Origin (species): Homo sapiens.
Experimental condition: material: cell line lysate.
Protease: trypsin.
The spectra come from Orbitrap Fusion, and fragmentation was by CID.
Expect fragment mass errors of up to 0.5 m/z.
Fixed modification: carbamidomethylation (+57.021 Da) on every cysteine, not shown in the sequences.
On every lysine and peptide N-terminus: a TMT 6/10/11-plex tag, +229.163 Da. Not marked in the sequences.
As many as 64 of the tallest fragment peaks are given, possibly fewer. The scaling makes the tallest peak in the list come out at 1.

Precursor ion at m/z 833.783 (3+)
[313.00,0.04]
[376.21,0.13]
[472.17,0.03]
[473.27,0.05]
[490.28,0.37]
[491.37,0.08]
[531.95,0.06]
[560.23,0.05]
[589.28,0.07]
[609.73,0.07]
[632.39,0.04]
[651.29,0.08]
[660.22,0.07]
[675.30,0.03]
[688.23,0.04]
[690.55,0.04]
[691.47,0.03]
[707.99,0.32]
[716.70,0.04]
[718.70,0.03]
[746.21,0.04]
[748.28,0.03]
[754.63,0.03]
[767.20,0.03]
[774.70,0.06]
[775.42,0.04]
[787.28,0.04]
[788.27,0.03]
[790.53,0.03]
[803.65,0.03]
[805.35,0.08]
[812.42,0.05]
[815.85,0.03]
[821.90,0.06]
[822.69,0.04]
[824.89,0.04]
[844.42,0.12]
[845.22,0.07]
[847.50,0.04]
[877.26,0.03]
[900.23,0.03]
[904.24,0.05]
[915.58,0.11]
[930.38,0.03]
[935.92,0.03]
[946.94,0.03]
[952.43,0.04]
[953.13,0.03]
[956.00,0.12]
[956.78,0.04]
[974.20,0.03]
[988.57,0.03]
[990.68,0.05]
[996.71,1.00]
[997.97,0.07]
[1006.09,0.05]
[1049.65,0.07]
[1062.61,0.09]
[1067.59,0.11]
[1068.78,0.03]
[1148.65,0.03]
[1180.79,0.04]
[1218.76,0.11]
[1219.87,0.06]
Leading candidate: TDEIGVAFGVTIDFDTVNK (confident, 99%)
Formula: C107[13C]8H181N23[15N]2O36 | Matched intensity: 62% | Backbone bonds with an ion: 10 of 18 | Protein match: Glycine--tRNA ligase (GARS1, P41250) | Position in protein: 661-679 | Organism: Homo sapiens | Measured neutral mass: 2498.327 Da
Fragment ions:
* 996.71 = b17-H2O 2+
* 490.28 = y2
* 707.99 = b12-H2O 2+
* 376.21 = y1
* 844.42 = b6
* 956.00 = b16 2+
* 1218.76 = b10
* 915.58 = b7
* 1067.59 = y7
* 1062.61 = b8 or b18 2+
* 805.35 = y5
* 491.37 = y2 M+1
* 651.29 = b11-H2O 2+
* 589.28 = y3
* 1219.87 = b10 M+1
* 473.27 = y2-NH3
* 952.43 = y6
* 688.23 = b4
* 1068.78 = y7 M+1